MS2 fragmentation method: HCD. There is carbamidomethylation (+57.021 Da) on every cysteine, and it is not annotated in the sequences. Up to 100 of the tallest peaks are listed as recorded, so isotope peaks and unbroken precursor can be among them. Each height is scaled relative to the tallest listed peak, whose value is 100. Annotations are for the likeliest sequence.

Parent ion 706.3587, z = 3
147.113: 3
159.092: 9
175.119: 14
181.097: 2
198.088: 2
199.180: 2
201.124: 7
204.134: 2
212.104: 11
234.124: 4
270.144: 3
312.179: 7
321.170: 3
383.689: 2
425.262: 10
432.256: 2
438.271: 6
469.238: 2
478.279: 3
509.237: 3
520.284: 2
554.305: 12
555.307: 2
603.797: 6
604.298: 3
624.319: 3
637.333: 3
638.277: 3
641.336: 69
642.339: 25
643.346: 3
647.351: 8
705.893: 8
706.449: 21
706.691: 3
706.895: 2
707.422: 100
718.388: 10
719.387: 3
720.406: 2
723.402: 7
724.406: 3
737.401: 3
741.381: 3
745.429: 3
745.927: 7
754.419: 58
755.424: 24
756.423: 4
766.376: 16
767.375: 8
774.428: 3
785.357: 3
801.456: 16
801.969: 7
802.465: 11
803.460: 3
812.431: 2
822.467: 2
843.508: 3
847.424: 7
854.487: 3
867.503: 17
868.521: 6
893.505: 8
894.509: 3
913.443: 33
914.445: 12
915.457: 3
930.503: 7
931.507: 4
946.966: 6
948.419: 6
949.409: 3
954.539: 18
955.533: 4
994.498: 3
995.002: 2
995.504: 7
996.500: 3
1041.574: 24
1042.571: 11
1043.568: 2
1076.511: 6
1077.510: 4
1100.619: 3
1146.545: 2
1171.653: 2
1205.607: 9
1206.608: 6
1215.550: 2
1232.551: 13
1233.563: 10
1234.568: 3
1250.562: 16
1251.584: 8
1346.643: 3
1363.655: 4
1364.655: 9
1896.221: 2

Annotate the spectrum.
- 175.12: y1 +R
- 312.18: y2 +H
- 425.26: y3 +I
- 554.31: y4 +E
- 641.34: y5 +S
- 321.17: y5^2
- 754.42: y6 +I
- 867.50: y7 +L
- 954.54: y8 +S
- 1041.57: y9 +S
- 637.33: b6
- 766.38: b7 +E
- 383.69: b7^2
- 913.44: b8 +F
- 1076.51: b9 +Y
- 1250.56: b11 +SS
- 1363.66: b12 +L
- 624.32: y5-NH3
- 737.40: y6-NH3
- 1232.55: b11-H2O
- 1346.64: b12-NH3
- 201.12: int(SL)
- 212.10: int(PN)
- 509.24: int(PPNAE)
- 638.28: int(PPNAEE)
- 555.31: y4+i
- 642.34: y5+i
- 643.35: y5+2i
- 755.42: y6+i
- 756.42: y6+2i
- 767.38: b7+i
- 914.45: b8+i
- 915.46: b8+2i
- 1042.57: y9+i
- 1043.57: y9+2i
- 1077.51: b9+i
- 1233.56: b11-H2O+i
- 1234.57: b11-H2O+2i

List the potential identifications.
  KPPNAEEFYSSLISEIHR	99%

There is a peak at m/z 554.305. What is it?
The ion y4 accounts for m/z 554.305: the last 4 residues (EIHR), charge 1+.

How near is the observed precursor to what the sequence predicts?
Referenced to the computed m/z of 706.3602, the error is -2.2 ppm.